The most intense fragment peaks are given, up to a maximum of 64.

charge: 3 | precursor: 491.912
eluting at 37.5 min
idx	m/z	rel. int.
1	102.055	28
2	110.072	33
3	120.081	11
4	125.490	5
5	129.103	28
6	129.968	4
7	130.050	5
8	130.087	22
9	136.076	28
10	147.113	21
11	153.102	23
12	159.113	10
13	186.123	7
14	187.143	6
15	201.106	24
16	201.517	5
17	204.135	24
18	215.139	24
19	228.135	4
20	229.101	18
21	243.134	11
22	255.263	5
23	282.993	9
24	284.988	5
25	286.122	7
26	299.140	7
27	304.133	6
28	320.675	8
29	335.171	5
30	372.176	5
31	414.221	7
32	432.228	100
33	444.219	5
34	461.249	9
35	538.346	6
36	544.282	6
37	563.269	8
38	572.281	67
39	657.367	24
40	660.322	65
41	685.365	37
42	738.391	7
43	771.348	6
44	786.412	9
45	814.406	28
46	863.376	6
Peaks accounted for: 147.113 [y1 +K], 204.135 [y2 +G], 335.171 [y3 +M], 432.228 [y4 +P], 563.269 [y5 +M], 660.322 [y6 +P], 444.219 [b4], 572.281 [b5 +Q], 685.365 [b6 +L], 814.406 [b7 +E], 129.103 [y1-H2O], 130.087 [y1-NH3], 186.123 [y2-H2O], 414.221 [y4-H2O], 771.348 [y7-H2O], 544.282 [a5], 657.367 [a6], 786.412 [a7], 201.106 [int(PM-CO)], 215.139 [int(LE-CO)], 229.101 [int(PM)], 243.134 [int(LE)], 286.122 [int(PMG)], 102.055 [E immonium]
Putative IDs: {"ARESQLEPMPMGK": 0.99}
Modified residues: none | Elemental formula: C61H104N18O20S2 | Intensity explained: 74% | Cleavages seen: 9 of 12 | Precursor neutral mass: 1472.714 Da | Residues whose order the peaks leave open: A1-S4

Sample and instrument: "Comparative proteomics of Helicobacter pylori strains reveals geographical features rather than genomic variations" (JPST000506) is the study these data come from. Sample details: organism: Helicobacter pylori. Digestion was done with trypsin.